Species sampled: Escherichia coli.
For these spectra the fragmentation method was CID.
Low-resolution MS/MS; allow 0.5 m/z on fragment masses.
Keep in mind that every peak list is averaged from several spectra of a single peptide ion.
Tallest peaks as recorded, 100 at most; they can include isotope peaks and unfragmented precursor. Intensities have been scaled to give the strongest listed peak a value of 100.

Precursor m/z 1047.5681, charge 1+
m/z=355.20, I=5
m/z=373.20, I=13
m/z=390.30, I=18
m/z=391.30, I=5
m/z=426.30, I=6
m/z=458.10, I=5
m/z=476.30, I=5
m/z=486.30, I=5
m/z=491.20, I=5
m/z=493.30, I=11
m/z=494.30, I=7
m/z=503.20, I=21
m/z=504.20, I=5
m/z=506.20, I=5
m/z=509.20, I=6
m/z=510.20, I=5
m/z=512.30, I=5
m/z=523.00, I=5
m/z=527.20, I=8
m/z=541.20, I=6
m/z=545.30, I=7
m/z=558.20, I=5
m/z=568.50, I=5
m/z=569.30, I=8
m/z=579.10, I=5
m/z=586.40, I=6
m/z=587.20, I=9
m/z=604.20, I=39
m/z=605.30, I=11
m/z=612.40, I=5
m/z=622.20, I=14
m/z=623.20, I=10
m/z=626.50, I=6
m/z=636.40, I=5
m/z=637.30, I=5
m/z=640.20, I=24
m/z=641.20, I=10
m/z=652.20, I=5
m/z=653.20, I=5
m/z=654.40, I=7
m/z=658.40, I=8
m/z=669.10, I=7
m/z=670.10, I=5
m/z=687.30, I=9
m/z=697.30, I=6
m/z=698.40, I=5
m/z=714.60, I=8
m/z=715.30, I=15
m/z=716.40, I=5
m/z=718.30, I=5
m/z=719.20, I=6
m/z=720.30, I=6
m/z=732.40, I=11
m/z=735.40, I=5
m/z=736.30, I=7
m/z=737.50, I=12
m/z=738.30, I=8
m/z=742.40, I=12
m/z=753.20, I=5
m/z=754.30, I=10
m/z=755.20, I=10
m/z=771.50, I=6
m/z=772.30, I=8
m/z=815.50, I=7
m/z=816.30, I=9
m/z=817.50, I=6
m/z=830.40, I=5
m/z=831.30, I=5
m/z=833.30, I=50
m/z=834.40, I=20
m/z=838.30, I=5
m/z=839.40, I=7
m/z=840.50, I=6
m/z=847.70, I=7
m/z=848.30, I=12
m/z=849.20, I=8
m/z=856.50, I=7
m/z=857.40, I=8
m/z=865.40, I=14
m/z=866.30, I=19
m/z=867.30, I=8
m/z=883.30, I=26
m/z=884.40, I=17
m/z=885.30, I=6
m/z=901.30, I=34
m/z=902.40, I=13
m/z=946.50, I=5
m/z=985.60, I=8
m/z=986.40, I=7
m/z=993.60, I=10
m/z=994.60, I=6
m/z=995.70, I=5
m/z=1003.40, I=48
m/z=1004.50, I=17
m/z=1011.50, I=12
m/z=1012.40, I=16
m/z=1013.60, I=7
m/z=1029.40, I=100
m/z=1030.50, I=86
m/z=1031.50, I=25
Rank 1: TLTQTLNEK (confident)
Formula: C44H78N12O17
Cleavages seen: 4 of 8
Species: Escherichia coli
Residues whose order the peaks leave open: T1-L2, T3-Q4, L6-E8
Identified fragments: 503.20 [y4], 504.20 [y4 M+1], 587.20 [y5-NH3], 604.20 [y5], 605.30 [y5 M+1], 640.20 [b6-H2O], 641.20 [b6-H2O M+1], 715.30 [y6-NH3], 716.40 [y6-NH3 M+1], 754.30 [b7-H2O], 816.30 [y7-NH3], 833.30 [y7], 834.40 [y7 M+1], 883.30 [b8-H2O], 884.40 [b8-H2O M+1], 901.30 [b8], 902.40 [b8 M+1], 1029.40 [parent-H2O]